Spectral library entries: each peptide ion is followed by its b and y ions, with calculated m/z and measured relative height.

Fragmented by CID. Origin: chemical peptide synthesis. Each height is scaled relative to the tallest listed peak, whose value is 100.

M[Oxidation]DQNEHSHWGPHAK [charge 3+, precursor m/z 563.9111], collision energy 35
218.150 : 10 y2, 263.070 : 22 b2, 348.185 : 7 y6++, 355.209 : 4 y3, 386.140 : 7 b6++, 391.128 : 9 b3, 416.714 : 18 y7++, 452.262 : 23 y4, 460.230 : 23 y8++, 498.185 : 34 b8++
505.171 : 12 b4, 509.283 : 62 y5, 528.760 : 50 y9++, 619.736 : 12 b10++, 634.214 : 13 b5, 695.362 : 44 y6, 714.332 : 71 y12++, 736.792 : 50 b12++, 771.845 : 52 y13++, 772.310 : 100 b13++
832.421 : 4 y7, 858.305 : 2 b7, 919.453 : 6 y8, 995.364 : 3 b8, 1181.443 : 1 b9

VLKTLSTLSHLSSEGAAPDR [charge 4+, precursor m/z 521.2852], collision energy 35
171.131 : 1 b3++, 175.119 : 2 y1, 194.103 : 13 y3++, 213.160 : 1 b2, 229.622 : 12 y4++, 265.140 : 2 y5++, 278.197 : 1 b5++, 290.146 : 3 y2, 293.651 : 7 y6++, 321.713 : 1 b6++
341.255 : 1 b3, 358.172 : 1 y7++, 360.885 : 1 b10+++, 372.237 : 1 b7++, 387.199 : 100 y3, 398.580 : 1 b11+++, 401.688 : 1 y8++, 409.530 : 1 y12+++, 427.591 : 1 b12+++, 442.302 : 1 b4
445.204 : 1 y9++, 447.225 : 1 y13+++, 456.601 : 1 b13+++, 458.236 : 30 y4, 472.295 : 2 b9++, 480.907 : 2 y14+++, 509.918 : 4 y15+++, 529.273 : 4 y5, 542.302 : 34 b16+++, 547.613 : 1 y16+++
555.386 : 1 b5, 570.276 : 1 y11++, 581.295 : 1 y17+++, 586.294 : 7 y6, 597.366 : 2 b11++, 598.332 : 2 b18+++, 613.792 : 2 y12++, 623.994 : 3 y18+++, 636.674 : 1 b19+++, 640.882 : 15 b12++
642.419 : 2 b6, 670.334 : 1 y13++, 684.398 : 4 b13++, 715.337 : 1 y7, 720.857 : 1 y14++, 743.466 : 1 b7, 748.920 : 25 b14++, 764.374 : 1 y15++, 777.430 : 52 b15++, 802.369 : 1 y8
812.949 : 89 b16++, 848.467 : 15 b17++, 856.550 : 1 b8, 871.439 : 1 y17++, 889.401 : 1 y9, 935.487 : 1 y18++, 943.582 : 1 b9, 954.507 : 1 b19++, 1080.641 : 1 b10, 1193.725 : 1 b11

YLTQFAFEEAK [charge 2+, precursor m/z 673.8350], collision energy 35
218.150 : 3 y2, 277.155 : 22 b2, 312.155 : 1 y5++, 347.193 : 5 y3, 378.202 : 10 b3, 421.208 : 1 y7++, 476.235 : 16 y4, 485.237 : 1 y8++, 506.261 : 7 b4, 535.761 : 40 y9++
592.303 : 4 y10++, 623.304 : 32 y5, 653.329 : 13 b5, 694.341 : 51 y6, 724.366 : 9 b6, 841.409 : 68 y7, 871.435 : 6 b7, 969.468 : 29 y8, 1000.477 : 5 b8, 1070.515 : 100 y9
1129.520 : 5 b9, 1183.599 : 4 y10, 1200.557 : 4 b10

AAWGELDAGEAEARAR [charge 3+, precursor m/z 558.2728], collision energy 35
175.119 : 1 y1, 237.151 : 1 y4++, 246.156 : 1 y2, 301.672 : 1 y5++, 329.161 : 6 b3, 337.191 : 1 y6++, 386.182 : 5 b4, 401.712 : 1 y7++, 430.223 : 7 y8++, 465.741 : 6 y9++
473.294 : 2 y4, 515.225 : 5 b5, 523.255 : 13 y10++, 579.797 : 23 y11++, 602.337 : 2 y5, 628.309 : 4 b6, 644.318 : 26 y12++, 672.829 : 100 y13++, 743.336 : 5 b7, 749.850 : 2 b15++
765.868 : 82 y14++, 801.387 : 3 y15++, 802.417 : 1 y7, 814.373 : 1 b8, 859.438 : 1 y8, 871.394 : 1 b9, 930.475 : 1 y9, 1000.437 : 1 b10, 1045.502 : 1 y10

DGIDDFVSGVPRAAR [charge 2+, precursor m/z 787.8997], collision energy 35
246.156 : 1 y2, 286.140 : 1 b3, 317.193 : 1 y3, 363.722 : 1 y7++, 401.167 : 1 b4, 407.238 : 1 y8++, 456.772 : 1 y9++, 473.294 : 1 y4, 516.194 : 1 b5, 530.307 : 45 y10++
570.347 : 5 y5, 587.820 : 33 y11++, 645.333 : 1 y12++, 663.262 : 1 b6, 665.325 : 1 b13++, 669.415 : 1 y6, 700.844 : 1 b14++, 701.875 : 1 y13++, 726.437 : 1 y7, 730.386 : 100 y14++
762.330 : 1 b7, 813.469 : 2 y8, 849.362 : 1 b8, 906.384 : 1 b9, 912.537 : 1 y9, 1005.452 : 1 b10, 1059.606 : 1 y10, 1102.505 : 1 b11, 1174.633 : 1 y11, 1258.606 : 1 b12
1289.660 : 1 y12, 1329.643 : 1 b13, 1400.680 : 2 b14, 1402.744 : 1 y13

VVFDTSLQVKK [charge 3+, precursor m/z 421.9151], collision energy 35
147.113 : 1 y1, 199.144 : 36 b2, 251.671 : 1 y4++, 275.208 : 1 y2, 308.213 : 1 y5++, 346.213 : 1 b3, 351.729 : 1 y6++, 374.276 : 1 y3, 459.766 : 10 y8++, 461.239 : 1 b4
502.335 : 2 y4, 533.301 : 100 y9++, 559.316 : 1 b10++, 562.287 : 1 b5, 582.835 : 44 y10++, 615.419 : 1 y5, 649.319 : 1 b6, 702.451 : 1 y6, 762.403 : 1 b7, 803.499 : 1 y7
890.462 : 1 b8, 918.525 : 1 y8, 989.530 : 1 b9, 1065.594 : 1 y9

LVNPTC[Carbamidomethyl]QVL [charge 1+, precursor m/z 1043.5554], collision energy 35
327.203 : 1 b3, 359.229 : 2 y3, 519.260 : 4 y4, 525.303 : 2 b5, 620.307 : 2 y5, 685.334 : 8 b6, 717.360 : 70 y6, 813.392 : 35 b7, 831.403 : 51 y7, 912.461 : 100 b8
930.471 : 2 y8

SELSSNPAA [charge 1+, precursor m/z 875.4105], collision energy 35
258.145 : 10 y3, 330.166 : 8 b3, 372.188 : 18 y4, 417.198 : 11 b4, 459.220 : 8 y5, 504.230 : 2 b5, 546.252 : 17 y6, 618.273 : 100 b6, 659.336 : 50 y7, 715.326 : 12 b7
786.363 : 58 b8, 788.378 : 1 y8

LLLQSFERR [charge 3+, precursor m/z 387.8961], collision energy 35
166.114 : 3 y2++, 175.119 : 3 y1, 227.175 : 100 b2, 230.635 : 1 y3++, 304.169 : 2 y4++, 331.220 : 8 y2, 340.259 : 6 b3, 347.685 : 12 y5++, 460.263 : 2 y3, 494.285 : 1 b8++
524.799 : 90 y8++, 555.350 : 1 b5, 607.331 : 1 y4, 694.363 : 1 y5, 702.419 : 1 b6, 831.461 : 1 b7

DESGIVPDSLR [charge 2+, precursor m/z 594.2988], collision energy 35
175.119 : 5 y1, 245.077 : 9 b2, 288.203 : 5 y2, 294.161 : 1 y5++, 332.109 : 5 b3, 375.235 : 25 y3, 389.130 : 6 b4, 400.237 : 3 y7++, 472.264 : 12 y9++, 490.262 : 4 y4
502.214 : 51 b5, 536.785 : 22 y10++, 587.315 : 69 y5, 601.283 : 42 b6, 686.383 : 100 y6, 698.336 : 5 b7, 799.467 : 13 y7, 813.362 : 5 b8, 856.489 : 12 y8, 900.395 : 3 b9
943.521 : 18 y9, 1013.479 : 5 b10, 1072.563 : 1 y10

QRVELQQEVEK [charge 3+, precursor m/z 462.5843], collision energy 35
143.087 : 1 b2++, 147.113 : 6 y1, 188.116 : 1 y3++, 192.621 : 1 b3++, 252.637 : 1 y4++, 257.143 : 6 b4++, 276.155 : 9 y2, 285.167 : 4 b2, 313.685 : 28 b5++, 316.666 : 11 y5++
375.224 : 16 y3, 377.714 : 77 b6++, 380.695 : 17 y6++, 384.235 : 2 b3, 437.237 : 17 y7++, 441.743 : 24 b7++, 501.759 : 1 y8++, 504.266 : 31 y4, 506.265 : 12 b8++, 513.278 : 31 b4
551.293 : 4 y9++, 555.799 : 6 b9++, 620.320 : 22 b10++, 626.362 : 27 b5, 629.344 : 4 y10++, 632.325 : 100 y5, 754.421 : 9 b6, 760.384 : 23 y6, 873.468 : 3 y7, 882.479 : 1 b7
1002.510 : 1 y8, 1011.522 : 1 b8, 1101.579 : 1 y9, 1110.590 : 1 b9

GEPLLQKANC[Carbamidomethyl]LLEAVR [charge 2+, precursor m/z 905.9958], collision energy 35
274.187 : 1 y2, 284.124 : 1 b3, 345.224 : 3 y3, 397.208 : 2 b4, 419.245 : 1 b8++, 474.267 : 4 y4, 476.267 : 1 b9++, 510.292 : 6 b5, 523.277 : 1 y9++, 556.282 : 1 b10++
587.324 : 6 y10++, 587.351 : 6 y5, 612.824 : 1 b11++, 638.351 : 6 b6, 651.353 : 3 y11++, 669.366 : 1 b12++, 700.435 : 4 y6, 707.895 : 9 y12++, 764.437 : 1 y13++, 766.446 : 2 b7
769.406 : 1 b14++, 812.964 : 100 y14++, 837.483 : 8 b8, 860.466 : 6 y7, 877.485 : 2 y15++, 951.526 : 2 b9, 974.509 : 17 y8, 1045.546 : 35 y9, 1111.556 : 1 b10, 1173.641 : 22 y10
1224.641 : 1 b11, 1301.699 : 19 y11, 1337.725 : 2 b12, 1414.783 : 4 y12, 1466.767 : 3 b13, 1527.868 : 1 y13, 1537.804 : 1 b14, 1624.920 : 1 y14, 1636.873 : 3 b15

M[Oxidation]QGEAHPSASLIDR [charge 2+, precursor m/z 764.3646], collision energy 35
276.101 : 3 b2, 290.146 : 2 y2, 333.123 : 1 b3, 381.211 : 1 y7++, 384.161 : 1 b7++, 403.230 : 4 y3, 429.738 : 1 y8++, 462.165 : 3 b4, 463.195 : 1 b9++, 498.267 : 2 y9++
516.314 : 3 y4, 533.202 : 6 b5, 563.253 : 1 b11++, 598.307 : 1 y11++, 603.346 : 6 y5, 619.795 : 1 b12++, 626.818 : 10 y12++, 670.261 : 35 b6, 674.383 : 3 y6, 677.309 : 1 b13++
690.847 : 1 y13++, 761.415 : 1 y7, 854.346 : 1 b8, 858.468 : 100 y8, 925.383 : 3 b9, 995.527 : 22 y9, 1012.415 : 1 b10, 1066.564 : 16 y10, 1125.499 : 2 b11, 1195.607 : 3 y11
1238.583 : 2 b12, 1252.628 : 6 y12, 1353.610 : 8 b13, 1380.687 : 1 y13